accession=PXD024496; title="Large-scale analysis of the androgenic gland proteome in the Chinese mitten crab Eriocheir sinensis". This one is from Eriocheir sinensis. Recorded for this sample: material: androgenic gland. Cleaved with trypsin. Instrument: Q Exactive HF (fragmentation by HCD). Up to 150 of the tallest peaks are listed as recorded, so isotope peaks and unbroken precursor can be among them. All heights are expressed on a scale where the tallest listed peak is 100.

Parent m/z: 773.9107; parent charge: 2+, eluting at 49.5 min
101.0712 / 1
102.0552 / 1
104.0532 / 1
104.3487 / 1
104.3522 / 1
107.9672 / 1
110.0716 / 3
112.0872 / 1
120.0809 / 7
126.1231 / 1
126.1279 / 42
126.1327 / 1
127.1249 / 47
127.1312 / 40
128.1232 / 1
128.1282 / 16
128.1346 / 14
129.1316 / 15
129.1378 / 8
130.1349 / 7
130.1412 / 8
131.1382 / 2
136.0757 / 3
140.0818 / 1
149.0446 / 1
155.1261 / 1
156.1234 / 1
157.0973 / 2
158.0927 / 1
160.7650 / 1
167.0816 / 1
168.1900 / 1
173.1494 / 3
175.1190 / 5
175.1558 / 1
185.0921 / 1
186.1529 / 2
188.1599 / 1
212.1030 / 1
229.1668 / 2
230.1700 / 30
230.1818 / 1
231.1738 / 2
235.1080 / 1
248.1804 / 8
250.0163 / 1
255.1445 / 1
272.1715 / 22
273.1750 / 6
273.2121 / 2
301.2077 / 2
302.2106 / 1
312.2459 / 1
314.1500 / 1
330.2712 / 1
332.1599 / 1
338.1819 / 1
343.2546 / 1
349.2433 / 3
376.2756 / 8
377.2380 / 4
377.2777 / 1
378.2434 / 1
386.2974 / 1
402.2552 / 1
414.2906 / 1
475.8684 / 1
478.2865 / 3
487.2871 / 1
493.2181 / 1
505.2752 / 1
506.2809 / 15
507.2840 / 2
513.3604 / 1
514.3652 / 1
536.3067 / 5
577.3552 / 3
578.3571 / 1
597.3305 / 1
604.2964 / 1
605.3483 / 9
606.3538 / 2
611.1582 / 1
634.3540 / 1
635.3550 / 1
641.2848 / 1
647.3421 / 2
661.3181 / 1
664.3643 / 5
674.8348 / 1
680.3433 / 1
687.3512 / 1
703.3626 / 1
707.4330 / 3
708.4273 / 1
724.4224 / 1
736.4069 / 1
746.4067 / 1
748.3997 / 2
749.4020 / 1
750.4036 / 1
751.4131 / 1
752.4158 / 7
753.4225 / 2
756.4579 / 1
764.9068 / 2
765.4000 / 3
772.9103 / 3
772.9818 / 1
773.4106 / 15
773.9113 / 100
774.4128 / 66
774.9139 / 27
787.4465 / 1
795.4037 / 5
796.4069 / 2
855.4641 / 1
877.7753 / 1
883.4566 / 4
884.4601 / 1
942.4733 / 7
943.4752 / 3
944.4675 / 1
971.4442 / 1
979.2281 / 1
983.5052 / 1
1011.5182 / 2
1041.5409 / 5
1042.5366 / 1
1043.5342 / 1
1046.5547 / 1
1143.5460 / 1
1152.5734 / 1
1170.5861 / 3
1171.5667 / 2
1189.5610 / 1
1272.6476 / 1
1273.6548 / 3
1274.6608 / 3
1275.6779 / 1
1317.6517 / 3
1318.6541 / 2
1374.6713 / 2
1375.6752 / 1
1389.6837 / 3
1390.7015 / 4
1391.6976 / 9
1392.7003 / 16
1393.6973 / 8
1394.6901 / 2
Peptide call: [TMT6plex]-FEVFMQC[Carbamidomethyl]K[TMT6plex] [high]
Precursor error: -1.4 ppm; Share of listed intensity explained: 75%; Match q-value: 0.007; Measured neutral mass: 1545.807 Da; Specificity: one end was not made by the enzyme; Order not fixed by the main ion series: none
Fragment matches:
* 101.0712 = Imm-Q
* 102.0552 = Imm-E
* 104.0532 = Imm-M
* 120.0809 = Imm-F
* 126.1231 = tag reporter
* 126.1279 = tag reporter
* 126.1327 = tag reporter
* 127.1249 = tag reporter
* 127.1312 = tag reporter
* 128.1232 = tag reporter
* 128.1282 = tag reporter
* 128.1346 = tag reporter
* 129.1316 = tag reporter
* 129.1378 = tag reporter
* 130.1349 = tag reporter
* 130.1412 = tag reporter
* 131.1382 = tag reporter
* 230.1700 = cleaved tag
* 231.1738 = cleaved tag M+1
* 349.2433 = a1+
* 376.2756 = y1+
* 377.2380 = b1+
* 377.2777 = y1+ M+1
* 378.2434 = b1+ M+1
* 478.2865 = a2+
* 506.2809 = b2+
* 507.2840 = b2+ M+1
* 536.3067 = y2+
* 577.3552 = a3+
* 578.3571 = a3+ M+1
* 605.3483 = b3+
* 606.3538 = b3+ M+1
* 647.3421 = y3-NH3+
* 664.3643 = y3+
* 724.4224 = a4+
* 752.4158 = b4+
* 753.4225 = b4+ M+1
* 764.9068 = precursor-H2O++
* 765.4000 = precursor-NH3++
* 773.9113 = precursor++
* 774.4128 = precursor++ M+1
* 774.9139 = precursor++ M+2
* 795.4037 = y4+
* 796.4069 = y4+ M+1
* 855.4641 = a5+
* 883.4566 = b5+
* 884.4601 = b5+ M+1
* 942.4733 = y5+
* 943.4752 = y5+ M+1
* 1011.5182 = b6+
* 1041.5409 = y6+
* 1042.5366 = y6+ M+1
* 1043.5342 = y6+ M+2
* 1152.5734 = y7-H2O+
* 1170.5861 = y7+